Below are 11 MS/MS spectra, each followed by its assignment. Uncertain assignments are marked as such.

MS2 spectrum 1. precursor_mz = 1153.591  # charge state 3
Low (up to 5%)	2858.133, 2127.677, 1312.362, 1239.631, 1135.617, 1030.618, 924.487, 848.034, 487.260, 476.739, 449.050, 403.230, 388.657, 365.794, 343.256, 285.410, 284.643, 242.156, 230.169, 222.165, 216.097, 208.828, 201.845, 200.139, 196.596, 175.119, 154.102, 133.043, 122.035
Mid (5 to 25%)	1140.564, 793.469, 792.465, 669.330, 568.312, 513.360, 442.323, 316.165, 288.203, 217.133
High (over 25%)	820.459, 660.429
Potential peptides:
- (+229.16)-LVAFC(+57.02)PFASSQVALENANAVSEGVVHEDLR [highly likely, 90%]
Chemical formula: C149[13C]4H241N40[15N]O48S; Backbone bonds with an ion: 13 of 29; Protein: Nucleolar protein 56 (NOP56, O00567); Species: Homo sapiens
Ions assigned: 820.46 (b5); 660.43 (b4); 288.20 (y2); 1140.56 (y10); 669.33 (y5); 513.36 (b3); 442.32 (b2); 316.17 (int(PFA)); 792.47 (a5); 924.49 (y8); 1135.62 (b8); 1239.63 (y11); 343.26 (b1); 216.10 (int(SQ)); 133.04 (C(cam) immonium); 403.23 (y3); 230.17 (cleaved tag); 175.12 (y1)

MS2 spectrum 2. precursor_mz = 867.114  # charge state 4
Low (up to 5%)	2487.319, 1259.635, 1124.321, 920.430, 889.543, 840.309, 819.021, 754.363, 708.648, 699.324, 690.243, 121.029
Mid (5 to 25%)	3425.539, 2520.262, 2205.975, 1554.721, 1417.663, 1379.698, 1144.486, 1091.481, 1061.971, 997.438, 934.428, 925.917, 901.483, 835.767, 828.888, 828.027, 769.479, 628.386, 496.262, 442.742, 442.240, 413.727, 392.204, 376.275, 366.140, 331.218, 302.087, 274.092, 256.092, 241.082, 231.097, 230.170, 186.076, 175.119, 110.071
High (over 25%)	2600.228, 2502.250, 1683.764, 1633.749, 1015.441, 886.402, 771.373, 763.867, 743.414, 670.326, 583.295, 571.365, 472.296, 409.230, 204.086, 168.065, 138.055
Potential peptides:
- (+229.16)-ELVGDTGSQEGDHEPSGS(+79.97)ETEEDTSSSPHR [about even, 60%]
- (+229.16)-ELVGDTGSQEGDHEPSGSET(+79.97)EEDTSSSPHR [less likely, 25%]
- (+229.16)-ELVGDTGSQEGDHEPS(+79.97)GSETEEDTSSSPHR [less likely, 10%]
The fragments leave the site open.
Protein: Small integral membrane protein 13 (SMIM13, P0DJ93); Species: Homo sapiens
Ions assigned, taking the likeliest candidate: 886.40 (y8); 743.41 (b5); 670.33 (y6); 771.37 (y7); 1683.76 (b14); 583.30 (y5); 1015.44 (y9); 409.23 (y3); 571.37 (b3); 472.30 (b2); 496.26 (y4); 230.17 (cleaved tag); 997.44 (y9-18); 175.12 (y1); 628.39 (b4); 1061.97 (b19-98(2+)); 901.48 (b7); 1554.72 (b13); 1417.66 (b12); 110.07 (H immonium); 934.43 (b16(2+)); 392.20 (y3-17); 331.22 (a1); 925.92 (b16-17(2+)); 1144.49 (y10); 231.10 (int(ET))

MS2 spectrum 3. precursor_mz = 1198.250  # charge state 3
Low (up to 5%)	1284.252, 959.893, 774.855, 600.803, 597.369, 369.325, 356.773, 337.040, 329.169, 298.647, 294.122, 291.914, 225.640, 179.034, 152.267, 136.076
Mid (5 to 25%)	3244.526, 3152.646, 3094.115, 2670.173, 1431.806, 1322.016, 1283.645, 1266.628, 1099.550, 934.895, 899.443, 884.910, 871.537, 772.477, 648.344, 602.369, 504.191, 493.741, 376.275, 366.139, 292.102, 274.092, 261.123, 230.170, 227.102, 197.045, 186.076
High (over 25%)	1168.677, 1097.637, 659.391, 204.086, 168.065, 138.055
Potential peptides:
- (+229.16)-ETTSHNSLTT(+79.97)PC(+57.02)YTPYYVAPEVLGPEK(+229.16) [about even, 40%]
- (+229.16)-ETTSHNSLTTPC(+57.02)YT(+79.97)PYYVAPEVLGPEK(+229.16) [less likely, 30%]
- (+229.16)-ETTSHNSLTTPC(+57.02)Y(+79.97)TPYYVAPEVLGPEK(+229.16) [less likely, 10%]
- (+229.16)-ETTSHNSLTTPC(+57.02)YTPY(+79.97)YVAPEVLGPEK(+229.16) [less likely, 10%]
The fragments leave the site open.
Protein: MAP kinase-activated protein kinase 2 (MAPKAPK2, P49137); Species: Homo sapiens
Ions assigned, taking the likeliest candidate: 1097.64 (y8); 659.39 (y4); 1168.68 (y9); 602.37 (y3); 1099.55 (b8); 376.28 (y1); 230.17 (cleaved tag); 493.74 (b7(2+)); 1283.65 (b10-98); 871.54 (y6); 899.44 (b6); 648.34 (b4); 772.48 (y5); 600.80 (b9(2+)); 136.08 (Y immonium)

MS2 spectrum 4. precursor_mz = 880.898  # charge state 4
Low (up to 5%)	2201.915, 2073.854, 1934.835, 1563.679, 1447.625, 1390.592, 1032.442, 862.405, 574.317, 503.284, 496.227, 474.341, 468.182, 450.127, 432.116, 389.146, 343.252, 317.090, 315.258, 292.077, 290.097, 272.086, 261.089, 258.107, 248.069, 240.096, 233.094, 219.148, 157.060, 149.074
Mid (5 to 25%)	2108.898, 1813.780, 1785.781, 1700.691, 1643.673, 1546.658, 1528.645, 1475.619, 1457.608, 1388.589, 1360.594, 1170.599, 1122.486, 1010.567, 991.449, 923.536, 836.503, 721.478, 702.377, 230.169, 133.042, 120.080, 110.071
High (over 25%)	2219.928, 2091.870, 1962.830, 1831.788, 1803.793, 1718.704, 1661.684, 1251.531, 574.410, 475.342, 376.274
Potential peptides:
- (+229.16)-IC(+57.02)AQC(+57.02)EMEHSADGLMEQMC(+57.02)SSDFVVK(+229.16) [almost certain, 99%]
Chemical formula: C139[13C]8H236N36[15N]2O49S6; Backbone bonds with an ion: 25 of 25; Protein: Secreted frizzled-related protein 5 (SFRP5, Q5T4F7); Species: Homo sapiens
Ions assigned: 1718.70 (b13); 1831.79 (b14); 475.34 (y2); 376.27 (y1); 1803.79 (a14); 1661.68 (b12); 574.41 (y3); 1251.53 (b8); 1962.83 (b15); 2091.87 (b16); 2219.93 (b17); 1388.59 (b9); 721.48 (y4); 1475.62 (b10); 991.45 (b6); 1122.49 (b7); 836.50 (y5); 1528.65 (b11-18); 230.17 (cleaved tag); 1546.66 (b11); 120.08 (F immonium); 1010.57 (y7); 1700.69 (b13-18); 702.38 (b4); 923.54 (y6); 1813.78 (b14-18); 110.07 (H immonium); 1457.61 (b10-18); 1170.60 (y8); 1360.59 (a9); 1643.67 (b12-18); 133.04 (C(cam) immonium); 503.28 (b2); 2201.92 (b17-18); 240.10 (int(EQ-18)); 261.09 (int(EM)); 1447.63 (a10); 343.25 (b1); 450.13 (int(C(+57.02)SSD)); 862.41 (b5); 574.32 (b3); 389.15 (int(MEQ)); 1934.84 (a15); 292.08 (int(MC(+57.02))); 315.26 (a1); 290.10 (int(SSD)); 248.07 (int(C(+57.02)S)); 233.09 (int(EM-28)); 258.11 (int(EQ)); 2073.85 (b16-18); 272.09 (int(SSD-18))

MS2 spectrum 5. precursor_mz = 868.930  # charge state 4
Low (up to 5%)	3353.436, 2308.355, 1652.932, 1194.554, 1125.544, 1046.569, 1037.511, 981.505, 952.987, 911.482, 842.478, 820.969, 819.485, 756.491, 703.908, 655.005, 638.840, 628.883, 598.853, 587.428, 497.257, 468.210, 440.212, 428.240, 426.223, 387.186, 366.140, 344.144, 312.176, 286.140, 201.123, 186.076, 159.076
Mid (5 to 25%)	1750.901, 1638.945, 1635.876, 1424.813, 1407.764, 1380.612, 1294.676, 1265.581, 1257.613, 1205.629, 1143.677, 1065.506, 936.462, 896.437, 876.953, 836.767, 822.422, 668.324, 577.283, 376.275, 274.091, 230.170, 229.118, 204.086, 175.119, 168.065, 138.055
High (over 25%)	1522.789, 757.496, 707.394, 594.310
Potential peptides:
- (+229.16)-K(+229.16)ST(+79.97)PPSSAIDIDATGLDAEENDIPANHR [more likely than not, 70%]
- (+229.16)-K(+229.16)S(+79.97)TPPSSAIDIDATGLDAEENDIPANHR [less likely, 25%]
The fragments leave the site open.
Protein: Voltage-dependent L-type calcium channel subunit beta-2 (CACNB2, Q08289); Species: Homo sapiens
Ions assigned, taking the likeliest candidate: 757.50 (b3-98); 1522.79 (b10); 594.31 (y5); 707.39 (y6); 1407.76 (b9); 1750.90 (b12); 1294.68 (b8); 936.46 (y8); 1424.81 (b10-98); 230.17 (cleaved tag); 1065.51 (y9); 1635.88 (b11); 1265.58 (y11); 1380.61 (y12); 175.12 (y1); 822.42 (y7); 577.28 (y5-17); 1205.63 (b7-18); 229.12 (int(ID)); 497.26 (y4); 1652.93 (b12-98); 428.24 (b3(2+)); 387.19 (int(SAID)); 587.43 (b1); 312.18 (y2); 286.14 (int(GLD)); 201.12 (int(ID-28)); 598.85 (b8-98(2+)); 426.22 (y3); 1125.54 (y21(2+)); 952.99 (b14-18(2+)); 344.14 (int(DID)); 440.21 (int(NDIP)); 638.84 (b8-18(2+)); 159.08 (int(SA)); 981.51 (b15-18(2+)); 1194.55 (y10)

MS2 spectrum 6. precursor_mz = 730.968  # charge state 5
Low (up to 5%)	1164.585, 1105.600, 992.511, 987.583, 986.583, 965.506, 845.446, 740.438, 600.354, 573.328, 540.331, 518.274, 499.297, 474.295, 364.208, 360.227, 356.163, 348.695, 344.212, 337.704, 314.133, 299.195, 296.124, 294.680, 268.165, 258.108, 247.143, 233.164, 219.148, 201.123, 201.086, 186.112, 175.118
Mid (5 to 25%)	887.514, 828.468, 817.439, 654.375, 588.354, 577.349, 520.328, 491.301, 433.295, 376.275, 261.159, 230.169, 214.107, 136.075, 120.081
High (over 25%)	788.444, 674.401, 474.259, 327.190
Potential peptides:
- (+229.16)-NPVNYFAEVEQIAFDPSNM(+15.99)PPGIEASPDK(+229.16) [highly likely, 90%]
Chemical formula: C158[13C]8H250N36[15N]2O52S; Backbone bonds with an ion: 8 of 28; Protein: Catalase (CAT, P04040); Species: Homo sapiens
Ions assigned: 376.28 (y1); 654.38 (b4); 230.17 (cleaved tag); 120.08 (F immonium); 817.44 (b5); 588.35 (y3); 136.08 (Y immonium); 491.30 (y2); 344.21 (b1); 540.33 (b3); 294.68 (y3(2+)); 1164.59 (b8)

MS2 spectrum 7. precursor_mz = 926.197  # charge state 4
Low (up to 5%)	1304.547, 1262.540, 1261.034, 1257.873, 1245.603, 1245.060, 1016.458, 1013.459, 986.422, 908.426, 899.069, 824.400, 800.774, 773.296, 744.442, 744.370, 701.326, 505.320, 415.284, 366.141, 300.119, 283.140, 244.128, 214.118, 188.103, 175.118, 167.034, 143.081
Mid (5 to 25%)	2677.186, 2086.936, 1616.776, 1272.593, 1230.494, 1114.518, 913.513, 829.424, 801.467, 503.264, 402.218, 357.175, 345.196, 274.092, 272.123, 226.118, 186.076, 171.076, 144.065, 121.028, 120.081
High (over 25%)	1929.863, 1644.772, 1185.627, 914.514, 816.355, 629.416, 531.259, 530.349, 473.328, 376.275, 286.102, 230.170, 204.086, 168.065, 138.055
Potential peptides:
- (+229.16)-DGEPGDPGEDGK(+229.16)PGDTGPQGFPGT(+79.97)PGDVGPK(+229.16) [more likely than not, 75%]
- (+229.16)-DGEPGDPGEDGK(+229.16)PGDT(+79.97)GPQGFPGTPGDVGPK(+229.16) [less likely, 15%]
The fragments leave the site open.
Protein: Collagen alpha-1(XVIII) chain (COL18A1, P39060); Species: Homo sapiens
Ions assigned, taking the likeliest candidate: 530.35 (y3); 230.17 (cleaved tag); 473.33 (y2); 531.26 (b3); 376.28 (y1); 629.42 (y4); 345.20 (b1); 503.26 (a3); 120.08 (F immonium); 272.12 (int(GDV)); 402.22 (b2); 801.47 (y6); 744.44 (y5); 283.14 (int(GPQ))

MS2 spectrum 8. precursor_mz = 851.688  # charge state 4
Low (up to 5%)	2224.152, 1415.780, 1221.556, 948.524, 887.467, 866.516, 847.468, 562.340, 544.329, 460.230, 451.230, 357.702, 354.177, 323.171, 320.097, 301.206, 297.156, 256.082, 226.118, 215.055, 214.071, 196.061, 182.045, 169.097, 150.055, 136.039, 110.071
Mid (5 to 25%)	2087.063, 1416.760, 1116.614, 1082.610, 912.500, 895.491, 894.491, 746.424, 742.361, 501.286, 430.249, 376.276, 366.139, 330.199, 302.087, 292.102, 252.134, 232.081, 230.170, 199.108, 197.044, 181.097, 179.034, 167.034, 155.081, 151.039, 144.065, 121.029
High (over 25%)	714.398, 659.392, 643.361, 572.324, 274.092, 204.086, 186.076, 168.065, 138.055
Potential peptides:
- (+229.16)-AEAAAAPTVAPGPAQPGHVS(+79.97)PTPATTSPGEK(+229.16) [about even, 60%]
- (+229.16)-AEAAAAPTVAPGPAQPGHVSPT(+79.97)PATTSPGEK(+229.16) [about even, 40%]
The fragments leave the site open.
Protein: Numb-like protein (NUMBL, Q9Y6R0); Species: Homo sapiens
Ions assigned, taking the likeliest candidate: 714.40 (b6); 643.36 (b5); 659.39 (y4); 572.32 (b4); 230.17 (cleaved tag); 376.28 (y1); 912.50 (b8); 501.29 (b3); 181.10 (int(PT-18)); 746.42 (y5); 252.13 (int(PGP)); 199.11 (int(PT)); 1116.61 (y9); 1082.61 (b10); 430.25 (b2); 894.49 (b8-18); 155.08 (int(PG)); 742.36 (y20(3+)); 330.20 (y4(2+)); 562.34 (y3); 323.17 (int(APGP)); 2224.15 (y21-98); 169.10 (int(AP)); 544.33 (y3-18); 948.52 (y7); 110.07 (H immonium); 226.12 (int(QP)); 354.18 (int(GPAQ)); 451.23 (int(PGPAQ)); 297.16 (int(PAQ)); 301.21 (b1); 847.47 (y6); 887.47 (y16-98(2+))

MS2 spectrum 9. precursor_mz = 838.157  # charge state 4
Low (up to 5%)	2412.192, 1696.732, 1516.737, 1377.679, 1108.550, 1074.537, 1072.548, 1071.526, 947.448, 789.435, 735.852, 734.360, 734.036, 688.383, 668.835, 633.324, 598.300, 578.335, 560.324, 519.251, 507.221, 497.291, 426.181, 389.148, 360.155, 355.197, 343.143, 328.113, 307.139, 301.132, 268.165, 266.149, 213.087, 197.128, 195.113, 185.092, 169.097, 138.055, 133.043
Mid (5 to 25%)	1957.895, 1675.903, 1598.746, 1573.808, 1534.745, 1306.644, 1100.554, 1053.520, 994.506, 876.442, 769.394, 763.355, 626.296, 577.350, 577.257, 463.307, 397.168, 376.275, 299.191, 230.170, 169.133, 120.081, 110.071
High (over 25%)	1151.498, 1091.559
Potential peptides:
- (+229.16)-S(+79.97)PTPALC(+57.02)DPPAC(+57.02)SLPVASQPPQHLSEAGR [highly likely, 90%]
Chemical formula: C137[13C]4H227N39[15N]O48PS2; Backbone bonds with an ion: 11 of 28; Protein: Arginine-glutamic acid dipeptide repeats protein (RERE, Q9P2R6); Species: Homo sapiens
Ions assigned: 1091.56 (y10); 1151.50 (b8); 1573.81 (y15); 994.51 (y9); 577.26 (b3-18); 763.36 (b5); 1053.52 (b8-98); 876.44 (b6); 769.39 (y7); 230.17 (cleaved tag); 626.30 (int(PPAC(+57.02)SL)); 397.17 (b1); 110.07 (H immonium); 169.13 (int(PV-28)); 1306.64 (y12); 213.09 (int(DP)); 197.13 (int(PV)); 266.15 (int(PPA)); 1377.68 (y13); 195.11 (int(PP)); 268.17 (int(PVA)); 519.25 (y5); 169.10 (int(PA)); 497.29 (b3-98); 426.18 (int(PPAC(+57.02))); 133.04 (C(cam) immonium); 355.20 (int(PVAS)); 389.15 (int(LC(+57.02)D)); 1074.54 (y10-17); 185.09 (int(DP-28))

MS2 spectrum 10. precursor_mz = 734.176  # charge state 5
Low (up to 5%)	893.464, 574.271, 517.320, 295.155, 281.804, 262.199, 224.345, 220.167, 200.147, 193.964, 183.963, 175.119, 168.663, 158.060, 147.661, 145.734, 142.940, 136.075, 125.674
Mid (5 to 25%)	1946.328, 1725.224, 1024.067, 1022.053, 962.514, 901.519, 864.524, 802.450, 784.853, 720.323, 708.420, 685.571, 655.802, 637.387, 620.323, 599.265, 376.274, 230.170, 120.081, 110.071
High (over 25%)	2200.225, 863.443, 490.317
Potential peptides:
- (+229.16)-FQDATAVVPPMC(+57.02)LLPNSHYEQVMTAFGGK(+229.16) [highly likely, 90%]
Chemical formula: C159[13C]8H258N38[15N]2O46S3; Backbone bonds with an ion: 7 of 28; Protein: 2-hydroxyacyl-CoA lyase 1 (HACL1, Q9UJ83); Species: Homo sapiens
Ions assigned: 490.32 (y3); 863.44 (b6); 230.17 (cleaved tag); 376.27 (y1); 120.08 (F immonium); 962.51 (b7); 599.27 (int(PPMC(+57.02)L)); 110.07 (H immonium); 620.32 (b3); 637.39 (y4); 708.42 (y5); 136.08 (Y immonium)

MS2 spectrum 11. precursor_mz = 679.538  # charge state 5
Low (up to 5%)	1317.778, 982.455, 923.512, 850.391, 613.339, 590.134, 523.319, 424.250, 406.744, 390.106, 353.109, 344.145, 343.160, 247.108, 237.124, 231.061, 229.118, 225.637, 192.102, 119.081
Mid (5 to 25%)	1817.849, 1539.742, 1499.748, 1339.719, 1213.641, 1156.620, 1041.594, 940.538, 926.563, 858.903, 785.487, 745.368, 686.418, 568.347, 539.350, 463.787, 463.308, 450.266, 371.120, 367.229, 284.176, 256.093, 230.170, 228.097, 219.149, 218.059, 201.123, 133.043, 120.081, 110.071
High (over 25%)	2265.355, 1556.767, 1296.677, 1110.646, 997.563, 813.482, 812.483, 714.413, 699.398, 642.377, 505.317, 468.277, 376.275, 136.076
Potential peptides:
- (+229.16)-HTVFVLDDGTVYTC(+57.02)GC(+57.02)NDLGQLGHEK(+229.16) [almost certain, 99%]
Chemical formula: C141[13C]8H231N37[15N]2O47S2; Backbone bonds with an ion: 23 of 25; Protein: Probable E3 ubiquitin-protein ligase HERC4 (HERC4, Q5GLZ8); Species: Homo sapiens
Ions assigned: 813.48 (b5); 714.41 (b4); 699.40 (y4); 997.56 (y7); 136.08 (Y immonium); 1296.68 (b10-18); 376.28 (y1); 812.48 (y5); 642.38 (y3); 468.28 (b2); 505.32 (y2); 1110.65 (y8); 1556.77 (y12); 1041.59 (b7); 230.17 (cleaved tag); 120.08 (F immonium); 539.35 (a3); 1156.62 (b8); 686.42 (a4); 367.23 (b1); 785.49 (a5); 926.56 (b6); 284.18 (b3(2+)); 1213.64 (b9); 1499.75 (y11); 858.90 (y13(2+)); 133.04 (C(cam) immonium); 1539.74 (y12-17); 1817.85 (y14); 450.27 (b2-18); 1339.72 (y10); 218.06 (int(C(+57.02)G)); 940.54 (y6); 110.07 (H immonium); 463.79 (b6(2+)); 201.12 (int(TV)); 923.51 (y6-17); 406.74 (y5(2+)); 850.39 (y13-17(2+)); 613.34 (y9(2+)); 344.15 (int(LDD)); 225.64 (b2-18(2+)); 229.12 (int(LD)); 231.06 (int(DD)); 390.11 (int(C(+57.02)ND)); 343.16 (int(NDL))

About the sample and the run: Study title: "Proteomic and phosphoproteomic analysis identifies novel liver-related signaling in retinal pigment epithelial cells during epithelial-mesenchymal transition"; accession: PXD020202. Species: Homo sapiens. The study examines early signaling and protein abundance changes during epithelial-mesenchymal transition of human induced pluripotent stem cell-derived retinal pigment epithelium monolayers. EMT was induced by enzymatic dissociation or by co-treatment with TGF-beta and TNF-alpha, and the proteome and phosphoproteome were measured at 1 hour and 12 hours. Ten samples were multiplexed with TMT 10-plex. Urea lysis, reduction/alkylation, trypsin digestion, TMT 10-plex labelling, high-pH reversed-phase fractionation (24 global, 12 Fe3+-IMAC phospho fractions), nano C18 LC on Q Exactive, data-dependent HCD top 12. The peptides result from digestion with trypsin. For these measurements the instrument was Q Exactive. Charge deconvolution was applied to those fragments whose charge was readable.